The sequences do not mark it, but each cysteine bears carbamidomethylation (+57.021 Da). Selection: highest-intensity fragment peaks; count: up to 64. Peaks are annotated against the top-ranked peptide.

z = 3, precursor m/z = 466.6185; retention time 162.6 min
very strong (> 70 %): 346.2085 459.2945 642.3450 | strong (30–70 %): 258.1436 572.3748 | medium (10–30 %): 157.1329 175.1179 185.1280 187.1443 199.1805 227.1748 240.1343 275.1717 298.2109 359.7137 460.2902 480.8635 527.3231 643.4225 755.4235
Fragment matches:
* 275.1717 = y2 +QK
* 346.2085 = y3 +A
* 459.2945 = y4 +L
* 572.3748 = y5 +L
* 643.4225 = y6 +A
* 527.3231 = b5
* 642.3450 = b6 +D
* 755.4235 = b7 +L
* 258.1436 = y2-NH3
* 157.1329 = LA-CO internal
* 185.1280 = LA internal
* 199.1805 = LL-CO internal
* 227.1748 = LL internal
* 298.2109 = LAL internal
Leading candidate: DKGLLDLALLAQK, 99%
Formula: C63H112N16O19
Theoretical neutral mass: 1396.8290 Da
Precursor error: +3.4 ppm
Share of listed intensity explained: 83%
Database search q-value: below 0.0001
Protein's organism: Pseudomonas aeruginosa

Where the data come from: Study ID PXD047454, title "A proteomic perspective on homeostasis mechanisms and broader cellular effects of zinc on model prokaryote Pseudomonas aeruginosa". The sample was prepared from Pseudomonas aeruginosa PAO1. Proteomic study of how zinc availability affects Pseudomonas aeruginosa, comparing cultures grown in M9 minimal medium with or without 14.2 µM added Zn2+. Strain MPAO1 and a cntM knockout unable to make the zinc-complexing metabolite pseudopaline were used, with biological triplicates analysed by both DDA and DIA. Experimental condition: material: cells; medium: M9 minimal medium; time: 16 h (mid-log phase). Peptides were produced with trypsin as the protease. Spectra from Q Exactive.